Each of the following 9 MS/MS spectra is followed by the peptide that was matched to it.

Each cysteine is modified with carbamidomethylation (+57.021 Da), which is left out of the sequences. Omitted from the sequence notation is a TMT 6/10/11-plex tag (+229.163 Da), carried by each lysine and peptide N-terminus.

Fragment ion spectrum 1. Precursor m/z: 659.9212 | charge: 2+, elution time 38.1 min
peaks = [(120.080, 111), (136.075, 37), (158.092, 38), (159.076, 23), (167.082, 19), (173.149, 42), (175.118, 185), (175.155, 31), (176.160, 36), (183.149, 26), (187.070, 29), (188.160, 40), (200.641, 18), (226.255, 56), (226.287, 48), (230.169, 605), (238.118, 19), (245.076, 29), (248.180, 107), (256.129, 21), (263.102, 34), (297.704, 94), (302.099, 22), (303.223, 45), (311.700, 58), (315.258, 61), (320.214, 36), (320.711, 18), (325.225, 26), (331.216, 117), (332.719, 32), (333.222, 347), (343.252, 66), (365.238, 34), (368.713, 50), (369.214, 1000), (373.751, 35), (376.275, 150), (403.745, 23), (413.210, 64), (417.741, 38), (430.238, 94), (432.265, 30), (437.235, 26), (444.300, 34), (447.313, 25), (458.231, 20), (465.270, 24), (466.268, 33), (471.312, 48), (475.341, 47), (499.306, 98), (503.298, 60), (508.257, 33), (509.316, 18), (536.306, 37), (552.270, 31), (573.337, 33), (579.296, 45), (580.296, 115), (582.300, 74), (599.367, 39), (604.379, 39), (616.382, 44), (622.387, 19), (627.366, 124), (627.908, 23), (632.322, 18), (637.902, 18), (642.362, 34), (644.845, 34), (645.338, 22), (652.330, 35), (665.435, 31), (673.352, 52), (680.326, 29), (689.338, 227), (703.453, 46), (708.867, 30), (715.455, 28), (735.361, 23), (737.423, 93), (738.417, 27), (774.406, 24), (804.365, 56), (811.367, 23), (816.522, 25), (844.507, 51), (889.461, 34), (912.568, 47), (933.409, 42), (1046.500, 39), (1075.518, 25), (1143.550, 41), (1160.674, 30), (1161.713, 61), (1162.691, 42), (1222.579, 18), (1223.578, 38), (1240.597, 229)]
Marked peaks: 376.28 [y1 +K]; 475.34 [y2 +V]; 604.38 [y3 +E]; 703.45 [y4 +V]; 444.30 [y6^2+ +AI]; 331.22 [b1 +T]; 432.27 [b2 +T]; 503.30 [b3 +A]; 616.38 [b4 +I]; 715.46 [b5 +V]; 844.51 [b6 +E]; 303.22 [a1]; 230.17 [cleaved tag]
Call: TTAIVEVK
Match confidence: 0.90
Calculated monoisotopic mass: 1317.8273 Da
Backbone bonds with an ion: 7 of 7
Source protein: Bridge-like lipid transfer protein family member 1 (BLTP1, Q2LD37)
Protein's organism: Homo sapiens
Measured neutral mass: 1317.828 Da

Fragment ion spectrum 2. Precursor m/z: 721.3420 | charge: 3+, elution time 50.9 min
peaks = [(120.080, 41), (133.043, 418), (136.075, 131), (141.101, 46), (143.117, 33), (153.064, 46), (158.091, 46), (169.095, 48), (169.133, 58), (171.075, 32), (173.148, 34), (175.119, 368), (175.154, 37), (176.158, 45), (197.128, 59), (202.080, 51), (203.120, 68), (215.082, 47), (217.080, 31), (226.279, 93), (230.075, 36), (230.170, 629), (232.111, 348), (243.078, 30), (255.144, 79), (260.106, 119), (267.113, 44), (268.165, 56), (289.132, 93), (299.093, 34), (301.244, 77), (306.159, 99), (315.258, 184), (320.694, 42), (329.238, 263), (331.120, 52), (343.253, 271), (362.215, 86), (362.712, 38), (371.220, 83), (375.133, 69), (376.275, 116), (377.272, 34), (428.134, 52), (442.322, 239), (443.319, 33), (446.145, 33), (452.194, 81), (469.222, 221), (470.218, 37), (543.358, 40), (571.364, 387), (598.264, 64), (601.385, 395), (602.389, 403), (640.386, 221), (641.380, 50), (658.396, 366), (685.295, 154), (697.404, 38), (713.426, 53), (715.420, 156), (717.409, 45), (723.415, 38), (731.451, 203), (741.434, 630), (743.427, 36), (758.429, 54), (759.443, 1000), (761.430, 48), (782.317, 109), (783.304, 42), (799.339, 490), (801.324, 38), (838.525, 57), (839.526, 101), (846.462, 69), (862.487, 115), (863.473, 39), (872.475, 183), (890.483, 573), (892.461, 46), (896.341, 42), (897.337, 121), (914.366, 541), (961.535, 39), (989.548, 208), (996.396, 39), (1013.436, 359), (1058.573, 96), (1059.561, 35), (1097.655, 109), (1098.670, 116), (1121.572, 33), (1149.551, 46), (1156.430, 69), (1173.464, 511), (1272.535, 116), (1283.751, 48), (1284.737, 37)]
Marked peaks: 175.12 [y1 +R]; 306.16 [y2 +M]; 469.22 [y3 +Y]; 598.26 [y4 +E]; 685.30 [y5 +S]; 799.34 [y6 +N]; 914.37 [y7 +D]; 1013.44 [y8 +V]; 1173.46 [y9 +C]; 1272.54 [y10 +V]; 329.24 [b1 +V]; 442.32 [b2 +L]; 571.36 [b3 +E]; 658.40 [b4 +S]; 759.44 [b5 +T]; 890.48 [b6 +M]; 989.55 [b7 +V]; 158.09 [y1-NH3]; 289.13 [y2-NH3]; 452.19 [y3-NH3]; 782.32 [y6-NH3]; 897.34 [y7-NH3]; 1156.43 [y9-NH3]; 640.39 [b4-H2O]; 741.43 [b5-H2O]; 872.48 [b6-H2O]; 301.24 [a1]; 731.45 [a5]; 862.49 [a6]; 202.08 [int NS]; 217.08 [int ES]; 230.08 [int DN]; 232.11 [int VC-CO]; 260.11 [int VC]; 375.13 [int CVD]; 133.04 [immonium C(cam)]; 136.08 [immonium Y]; 230.17 [cleaved tag]
Call: VLESTMVCVDNSEYMR
Match confidence: 0.99
Calculated monoisotopic mass: 2161.0057 Da
Backbone bonds with an ion: 15 of 15
Source protein: 26S proteasome non-ATPase regulatory subunit 4 (PSMD4, P55036)
Protein's organism: Homo sapiens
Measured neutral mass: 2161.004 Da

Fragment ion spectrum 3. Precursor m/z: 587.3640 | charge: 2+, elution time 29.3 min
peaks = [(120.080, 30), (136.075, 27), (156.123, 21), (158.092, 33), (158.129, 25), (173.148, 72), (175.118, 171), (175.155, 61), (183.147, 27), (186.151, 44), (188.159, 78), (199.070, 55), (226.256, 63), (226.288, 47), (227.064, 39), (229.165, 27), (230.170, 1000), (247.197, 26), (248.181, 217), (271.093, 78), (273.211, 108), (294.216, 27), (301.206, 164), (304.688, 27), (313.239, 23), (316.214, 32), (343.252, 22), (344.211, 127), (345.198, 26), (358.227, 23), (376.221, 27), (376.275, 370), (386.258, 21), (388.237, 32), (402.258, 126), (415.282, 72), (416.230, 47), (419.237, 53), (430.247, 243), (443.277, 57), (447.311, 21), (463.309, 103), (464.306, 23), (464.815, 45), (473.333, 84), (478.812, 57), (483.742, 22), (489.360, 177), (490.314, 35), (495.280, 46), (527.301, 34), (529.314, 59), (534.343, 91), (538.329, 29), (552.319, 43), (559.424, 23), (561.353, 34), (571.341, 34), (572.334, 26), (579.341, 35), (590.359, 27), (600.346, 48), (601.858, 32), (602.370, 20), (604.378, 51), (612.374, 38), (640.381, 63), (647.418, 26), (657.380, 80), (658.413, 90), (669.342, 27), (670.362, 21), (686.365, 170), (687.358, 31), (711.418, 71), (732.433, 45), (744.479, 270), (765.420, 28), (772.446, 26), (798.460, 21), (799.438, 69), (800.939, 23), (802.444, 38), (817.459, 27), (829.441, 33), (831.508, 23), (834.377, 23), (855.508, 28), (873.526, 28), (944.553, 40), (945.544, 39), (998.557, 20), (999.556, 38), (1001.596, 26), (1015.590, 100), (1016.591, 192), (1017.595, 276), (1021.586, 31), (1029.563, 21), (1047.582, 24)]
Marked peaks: 376.28 [y1 +K]; 463.31 [y2 +S]; 534.34 [y3 +A]; 647.42 [y4 +L]; 744.48 [y5 +P]; 873.53 [y6 +E]; 301.21 [b1 +A]; 430.25 [b2 +E]; 527.30 [b3 +P]; 640.38 [b4 +L]; 711.42 [b5 +A]; 798.46 [b6 +S]; 855.51 [y6-H2O]; 273.21 [a1]; 402.26 [a2]; 230.17 [cleaved tag]
Call: AEPLASK
Match confidence: 0.99
Calculated monoisotopic mass: 1172.7171 Da
Backbone bonds with an ion: 6 of 6
Source protein: Receptor expression-enhancing protein 2 (REEP2, Q9BRK0)
Protein's organism: Homo sapiens
Measured neutral mass: 1172.713 Da

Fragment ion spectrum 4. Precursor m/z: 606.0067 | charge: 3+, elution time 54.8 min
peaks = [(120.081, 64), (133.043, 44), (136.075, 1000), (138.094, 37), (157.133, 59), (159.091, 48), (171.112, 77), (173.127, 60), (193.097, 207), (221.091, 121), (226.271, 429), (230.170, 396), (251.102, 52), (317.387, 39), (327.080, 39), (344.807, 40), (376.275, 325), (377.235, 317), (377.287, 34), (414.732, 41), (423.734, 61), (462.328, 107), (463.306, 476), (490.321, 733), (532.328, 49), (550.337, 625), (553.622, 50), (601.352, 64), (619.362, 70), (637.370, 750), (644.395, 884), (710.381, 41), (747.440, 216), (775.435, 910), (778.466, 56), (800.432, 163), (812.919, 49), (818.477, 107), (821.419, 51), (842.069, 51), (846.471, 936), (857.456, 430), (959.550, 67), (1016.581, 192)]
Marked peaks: 376.28 [y1 +K]; 463.31 [y2 +S]; 550.34 [y3 +S]; 637.37 [y4 +S]; 800.43 [y5 +Y]; 857.46 [y6 +G]; 377.24 [b1 +F]; 490.32 [b2 +L]; 644.40 [b4 +PG]; 775.44 [b5 +M]; 846.47 [b6 +A]; 959.55 [b7 +I]; 1016.58 [b8 +G]; 532.33 [y3-H2O]; 619.36 [y4-H2O]; 462.33 [a2]; 747.44 [a5]; 818.48 [a6]; 171.11 [int IG]; 193.10 [int GY-CO]; 221.09 [int GY]; 251.10 [int YS]; 120.08 [immonium F]; 136.08 [immonium Y]; 230.17 [cleaved tag]
Call: FLPGMAIGYSSSK
Match confidence: 0.99
Calculated monoisotopic mass: 1815.0006 Da
Backbone bonds with an ion: 11 of 12
Source protein: Spermidine synthase (SRM, P19623)
Protein's organism: Homo sapiens
Measured neutral mass: 1814.998 Da

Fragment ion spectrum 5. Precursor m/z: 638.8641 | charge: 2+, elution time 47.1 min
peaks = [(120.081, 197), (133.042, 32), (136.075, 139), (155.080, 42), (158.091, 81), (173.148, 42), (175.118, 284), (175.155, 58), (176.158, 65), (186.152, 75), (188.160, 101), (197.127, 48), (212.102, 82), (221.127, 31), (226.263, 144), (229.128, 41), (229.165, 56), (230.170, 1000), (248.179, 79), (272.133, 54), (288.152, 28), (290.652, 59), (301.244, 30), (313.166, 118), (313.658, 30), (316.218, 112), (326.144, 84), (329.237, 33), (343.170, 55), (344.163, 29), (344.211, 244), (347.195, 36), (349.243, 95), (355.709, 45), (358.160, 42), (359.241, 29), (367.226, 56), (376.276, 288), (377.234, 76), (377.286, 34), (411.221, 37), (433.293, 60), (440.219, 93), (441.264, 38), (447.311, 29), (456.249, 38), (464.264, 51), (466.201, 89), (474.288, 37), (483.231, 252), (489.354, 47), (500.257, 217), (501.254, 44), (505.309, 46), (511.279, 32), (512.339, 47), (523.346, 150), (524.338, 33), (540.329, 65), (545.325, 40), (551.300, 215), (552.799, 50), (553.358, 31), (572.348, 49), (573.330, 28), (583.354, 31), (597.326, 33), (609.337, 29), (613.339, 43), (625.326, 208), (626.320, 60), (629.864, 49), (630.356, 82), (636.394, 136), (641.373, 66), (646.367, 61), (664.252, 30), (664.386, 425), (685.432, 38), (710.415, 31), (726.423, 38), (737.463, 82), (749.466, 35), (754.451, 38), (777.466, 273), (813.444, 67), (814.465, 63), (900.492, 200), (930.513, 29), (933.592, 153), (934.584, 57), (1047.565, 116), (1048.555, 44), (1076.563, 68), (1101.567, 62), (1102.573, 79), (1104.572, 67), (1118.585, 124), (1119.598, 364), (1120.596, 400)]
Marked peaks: 175.12 [y1 +R]; 500.26 [y5]; 613.34 [y6 +L]; 726.42 [y7 +L]; 813.44 [y8 +S]; 900.49 [y9 +S]; 377.23 [b1 +F]; 464.26 [b2 +S]; 551.30 [b3 +S]; 664.39 [b4 +L]; 777.47 [b5 +L]; 158.09 [y1-NH3]; 272.13 [y2-NH3]; 483.23 [y5-NH3]; 646.37 [b4-H2O]; 349.24 [a1]; 629.86 [p-H2O^2+]; 630.36 [p-NH3^2+]; 212.10 [int PGG]; 288.15 [int SSL]; 326.14 [int PGGN]; 120.08 [immonium F]; 230.17 [cleaved tag]
Call: FSSLLPGGNR
Match confidence: 0.99
Calculated monoisotopic mass: 1275.7138 Da
Backbone bonds with an ion: 6 of 9
Source protein: Snurportin-1 (SNUPN, O95149)
Protein's organism: Homo sapiens
Measured neutral mass: 1275.714 Da

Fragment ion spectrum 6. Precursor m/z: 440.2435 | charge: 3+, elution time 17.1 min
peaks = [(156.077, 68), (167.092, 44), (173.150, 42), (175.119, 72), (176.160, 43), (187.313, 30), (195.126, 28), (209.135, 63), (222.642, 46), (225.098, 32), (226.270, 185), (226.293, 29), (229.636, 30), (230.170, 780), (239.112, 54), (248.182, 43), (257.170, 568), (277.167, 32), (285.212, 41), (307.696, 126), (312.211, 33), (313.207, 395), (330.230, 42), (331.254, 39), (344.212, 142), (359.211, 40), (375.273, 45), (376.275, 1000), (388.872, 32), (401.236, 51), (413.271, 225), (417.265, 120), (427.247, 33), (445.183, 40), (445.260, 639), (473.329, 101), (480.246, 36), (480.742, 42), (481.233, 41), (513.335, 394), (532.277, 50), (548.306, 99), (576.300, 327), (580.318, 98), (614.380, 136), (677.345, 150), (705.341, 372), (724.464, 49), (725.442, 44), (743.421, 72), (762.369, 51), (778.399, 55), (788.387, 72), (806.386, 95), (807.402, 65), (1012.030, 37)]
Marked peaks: 376.28 [y1 +K]; 513.34 [y2 +H]; 257.17 [y2^2+]; 614.38 [y3 +T]; 307.70 [y3^2+]; 743.42 [y4 +E]; 344.21 [b1 +N]; 445.26 [b2 +T]; 576.30 [b3 +M]; 705.34 [b4 +E]; 806.39 [b5 +T]; 427.25 [b2-H2O]; 788.39 [b5-H2O]; 417.27 [a2]; 548.31 [a3]; 677.35 [a4]; 778.40 [a5]; 239.11 [int TH]; 230.17 [cleaved tag]
Call: NTMETHK
Match confidence: 0.99
Calculated monoisotopic mass: 1317.7117 Da
Backbone bonds with an ion: 6 of 6
Source protein: PR domain zinc finger protein 15 (PRDM15, P57071)
Protein's organism: Homo sapiens
Measured neutral mass: 1317.709 Da

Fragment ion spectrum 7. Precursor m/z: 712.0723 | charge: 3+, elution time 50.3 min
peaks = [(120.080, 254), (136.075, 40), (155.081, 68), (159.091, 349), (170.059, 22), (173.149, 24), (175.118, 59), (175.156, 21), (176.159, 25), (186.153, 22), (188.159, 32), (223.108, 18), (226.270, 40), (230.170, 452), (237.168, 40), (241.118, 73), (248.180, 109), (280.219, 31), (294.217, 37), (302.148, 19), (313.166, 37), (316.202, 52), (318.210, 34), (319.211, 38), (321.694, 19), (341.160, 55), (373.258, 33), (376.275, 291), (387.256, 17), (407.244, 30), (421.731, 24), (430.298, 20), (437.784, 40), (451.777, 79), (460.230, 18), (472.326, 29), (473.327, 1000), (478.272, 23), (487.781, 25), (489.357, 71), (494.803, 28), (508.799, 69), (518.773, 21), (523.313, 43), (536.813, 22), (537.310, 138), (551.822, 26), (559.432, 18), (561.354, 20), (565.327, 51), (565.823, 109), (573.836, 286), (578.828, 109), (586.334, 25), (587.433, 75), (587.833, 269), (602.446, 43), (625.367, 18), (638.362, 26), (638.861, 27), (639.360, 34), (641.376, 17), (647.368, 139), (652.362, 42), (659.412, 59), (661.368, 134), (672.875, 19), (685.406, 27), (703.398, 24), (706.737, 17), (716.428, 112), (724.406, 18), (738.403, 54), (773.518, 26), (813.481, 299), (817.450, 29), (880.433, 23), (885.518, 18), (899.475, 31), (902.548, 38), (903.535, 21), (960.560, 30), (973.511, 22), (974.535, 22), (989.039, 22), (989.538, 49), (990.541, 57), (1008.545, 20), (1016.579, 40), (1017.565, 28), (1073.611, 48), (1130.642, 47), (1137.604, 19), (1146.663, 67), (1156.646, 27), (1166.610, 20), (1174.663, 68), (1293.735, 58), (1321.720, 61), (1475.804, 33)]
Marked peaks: 376.28 [y1 +K]; 473.33 [y2 +P]; 237.17 [y2^2+]; 659.41 [y3 +W]; 716.43 [y4 +G]; 813.48 [y5 +P]; 407.24 [y5^2+]; 587.43 [b1 +K]; 294.22 [b1^2+]; 387.26 [b2^2+ +W]; 902.55 [b3 +E]; 451.78 [b3^2+]; 508.80 [b4^2+ +N]; 1073.61 [b5 +G]; 537.31 [b5^2+]; 1174.66 [b6 +T]; 587.83 [b6^2+]; 1321.72 [b7 +F]; 661.37 [b7^2+]; 1475.80 [b9 +PG]; 738.40 [b9^2+]; 321.69 [y3-NH3^2+]; 885.52 [b3-NH3]; 1156.65 [b6-H2O]; 578.83 [b6-H2O^2+]; 652.36 [b7-H2O^2+]; 559.43 [a1]; 1146.66 [a6]; 1293.74 [a7]; 155.08 [int PG]; 302.15 [int FPG]; 341.16 [int PGW]; 120.08 [immonium F]; 159.09 [immonium W]; 230.17 [cleaved tag]
Call: KWENGTFPGWPK
Match confidence: 0.99
Calculated monoisotopic mass: 2133.1980 Da
Backbone bonds with an ion: 11 of 11
Source protein: Splicing factor 3A subunit 3 (SF3A3, Q12874)
Protein's organism: Homo sapiens
Measured neutral mass: 2133.195 Da

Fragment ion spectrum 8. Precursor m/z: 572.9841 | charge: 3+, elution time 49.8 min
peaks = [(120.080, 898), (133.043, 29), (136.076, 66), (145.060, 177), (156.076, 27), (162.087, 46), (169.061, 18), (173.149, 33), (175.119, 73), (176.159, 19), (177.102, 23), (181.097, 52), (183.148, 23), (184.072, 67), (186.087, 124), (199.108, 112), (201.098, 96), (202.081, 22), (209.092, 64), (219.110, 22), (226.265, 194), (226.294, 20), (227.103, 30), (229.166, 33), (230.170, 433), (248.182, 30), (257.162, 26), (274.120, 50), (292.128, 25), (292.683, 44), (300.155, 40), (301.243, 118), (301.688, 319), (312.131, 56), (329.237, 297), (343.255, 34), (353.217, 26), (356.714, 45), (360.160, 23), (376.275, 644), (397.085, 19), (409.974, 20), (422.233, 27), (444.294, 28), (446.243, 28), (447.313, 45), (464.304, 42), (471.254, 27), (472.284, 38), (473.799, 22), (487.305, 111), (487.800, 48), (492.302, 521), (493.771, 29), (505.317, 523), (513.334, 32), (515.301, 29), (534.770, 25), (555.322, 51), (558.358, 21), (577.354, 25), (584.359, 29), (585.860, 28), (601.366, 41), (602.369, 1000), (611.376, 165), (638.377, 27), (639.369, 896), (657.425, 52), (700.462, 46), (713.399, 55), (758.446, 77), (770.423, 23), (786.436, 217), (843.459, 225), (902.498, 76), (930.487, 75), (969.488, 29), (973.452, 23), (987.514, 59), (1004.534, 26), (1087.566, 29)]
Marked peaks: 376.28 [y1 +K]; 505.32 [y2 +E]; 602.37 [y3 +P]; 301.69 [y3^2+]; 329.24 [b1 +V]; 492.30 [b2 +Y]; 639.37 [b3 +F]; 786.44 [b4 +F]; 843.46 [b5 +G]; 930.49 [b6 +S]; 987.51 [b7 +G]; 487.31 [y2-H2O]; 584.36 [y3-H2O]; 292.68 [y3-H2O^2+]; 713.40 [y4-NH3]; 356.71 [y4-H2O^2+]; 770.42 [y5-NH3]; 301.24 [a1]; 464.30 [a2]; 611.38 [a3]; 758.45 [a4]; 902.50 [a6]; 145.06 [int GS]; 184.07 [int GSG-H2O]; 186.09 [int GQ]; 199.11 [int PE-CO]; 202.08 [int GSG]; 209.09 [int PE-H2O]; 227.10 [int PE]; 274.12 [int FGS-H2O]; 292.13 [int FGS]; 120.08 [immonium F]; 136.08 [immonium Y]; 230.17 [cleaved tag]
Call: VYFFGSGQPEK
Match confidence: 0.99
Calculated monoisotopic mass: 1715.9289 Da
Backbone bonds with an ion: 10 of 10
Source protein: PH-interacting protein (PHIP, Q8WWQ0)
Protein's organism: Homo sapiens
Measured neutral mass: 1715.930 Da

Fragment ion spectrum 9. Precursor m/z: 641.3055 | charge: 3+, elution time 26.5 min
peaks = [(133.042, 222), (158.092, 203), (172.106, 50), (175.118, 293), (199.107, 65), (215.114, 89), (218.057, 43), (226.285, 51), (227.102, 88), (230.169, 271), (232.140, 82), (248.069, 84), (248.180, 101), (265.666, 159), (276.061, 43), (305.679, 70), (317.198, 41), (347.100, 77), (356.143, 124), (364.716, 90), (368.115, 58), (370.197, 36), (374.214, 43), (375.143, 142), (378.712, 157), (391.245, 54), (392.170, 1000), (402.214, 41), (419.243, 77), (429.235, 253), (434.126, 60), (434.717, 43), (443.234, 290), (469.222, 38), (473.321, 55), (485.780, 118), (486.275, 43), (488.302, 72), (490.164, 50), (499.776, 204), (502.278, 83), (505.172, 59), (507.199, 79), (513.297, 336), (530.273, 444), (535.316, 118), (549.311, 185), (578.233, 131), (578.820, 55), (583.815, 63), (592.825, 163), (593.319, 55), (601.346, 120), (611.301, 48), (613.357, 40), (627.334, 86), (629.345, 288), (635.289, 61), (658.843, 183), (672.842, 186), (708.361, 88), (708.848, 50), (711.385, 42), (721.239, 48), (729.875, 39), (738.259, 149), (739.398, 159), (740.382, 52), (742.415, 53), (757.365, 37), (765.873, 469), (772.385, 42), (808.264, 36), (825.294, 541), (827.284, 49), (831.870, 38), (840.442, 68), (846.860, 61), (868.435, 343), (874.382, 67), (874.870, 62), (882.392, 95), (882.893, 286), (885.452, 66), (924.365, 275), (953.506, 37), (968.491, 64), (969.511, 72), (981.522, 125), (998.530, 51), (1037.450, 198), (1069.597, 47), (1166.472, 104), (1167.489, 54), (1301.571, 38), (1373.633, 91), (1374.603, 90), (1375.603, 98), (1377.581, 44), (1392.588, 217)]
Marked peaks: 175.12 [y1 +R]; 232.14 [y2 +G]; 392.17 [y3 +C]; 507.20 [y4 +D]; 578.23 [y5 +A]; 738.26 [y6 +C]; 825.29 [y7 +S]; 924.37 [y8 +V]; 1037.45 [y9 +L]; 1392.59 [y12 +PEE]; 317.20 [b1 +S]; 265.67 [b3^2+ +GR]; 378.71 [b5^2+ +PE]; 885.45 [b6 +E]; 443.23 [b6^2+]; 499.78 [b7^2+ +L]; 549.31 [b8^2+ +V]; 592.83 [b9^2+ +S]; 672.84 [b10^2+ +C]; 708.36 [b11^2+ +A]; 765.87 [b12^2+ +D]; 158.09 [y1-NH3]; 215.11 [y2-NH3]; 375.14 [y3-NH3]; 721.24 [y6-NH3]; 808.26 [y7-NH3]; 513.30 [b3-NH3]; 305.68 [b4-NH3^2+]; 739.40 [b5-NH3]; 370.20 [b5-NH3^2+]; 868.44 [b6-NH3]; 434.72 [b6-NH3^2+]; 981.52 [b7-NH3]; 583.82 [b9-H2O^2+]; 757.37 [b12-NH3^2+]; 199.11 [int PE-CO]; 218.06 [int CG]; 227.10 [int PE]; 248.07 [int SC]; 347.10 [int CAD]; 356.14 [int PEE]; 429.24 [int ELVS]; 133.04 [immonium C(cam)]; 230.17 [cleaved tag]
Call: SGRPEELVSCADCGR
Match confidence: 0.99
Calculated monoisotopic mass: 1920.8985 Da
Backbone bonds with an ion: 12 of 14
Source protein: Zinc finger protein DPF3 (DPF3, Q92784)
Protein's organism: Homo sapiens
Measured neutral mass: 1920.895 Da

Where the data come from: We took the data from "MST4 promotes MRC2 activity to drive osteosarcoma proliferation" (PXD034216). The sample derives from Homo sapiens. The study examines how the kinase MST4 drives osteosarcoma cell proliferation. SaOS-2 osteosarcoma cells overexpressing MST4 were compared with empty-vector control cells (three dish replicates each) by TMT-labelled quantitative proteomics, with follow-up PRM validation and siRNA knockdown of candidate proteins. Sample conditions: strain: SaOS-2; material: osteosarcoma cells; tmt mix: MST4 overexpression and empty vector control, three replicates each. enzyme=trypsin. The spectra come from Orbitrap Fusion, and fragmentation was by HCD.